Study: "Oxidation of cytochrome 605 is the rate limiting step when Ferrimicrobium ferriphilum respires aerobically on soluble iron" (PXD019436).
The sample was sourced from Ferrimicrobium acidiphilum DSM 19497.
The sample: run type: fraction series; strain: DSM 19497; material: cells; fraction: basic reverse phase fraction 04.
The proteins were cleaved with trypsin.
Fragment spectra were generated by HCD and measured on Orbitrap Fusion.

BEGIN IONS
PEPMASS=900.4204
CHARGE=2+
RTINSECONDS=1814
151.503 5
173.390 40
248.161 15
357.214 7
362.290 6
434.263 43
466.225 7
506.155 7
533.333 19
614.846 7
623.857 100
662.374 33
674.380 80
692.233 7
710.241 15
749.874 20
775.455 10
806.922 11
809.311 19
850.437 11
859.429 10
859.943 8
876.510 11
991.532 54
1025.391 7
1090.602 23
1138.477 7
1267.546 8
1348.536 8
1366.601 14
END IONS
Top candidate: DADC(+47.98)TRVDTIEVSVTK [85%]; alternatively other [15%]
Monoisotopic mass: 1798.8255 Da | Taxon: Ferrimicrobium acidiphilum
Labelled peaks: 248.161 is y2; 434.263 is y4; 533.333 is y5; 662.374 is y6; 775.455 is y7; 876.510 is y8; 991.532 is y9; 1090.602 is y10; 623.857 is y11^2; 674.380 is y12^2; 749.874 is y13^2; 710.241 is b6; 809.311 is b7; 1025.391 is b9; 1138.477 is b10; 1366.601 is b12; 614.846 is y11-H2O^2; 692.233 is b6-H2O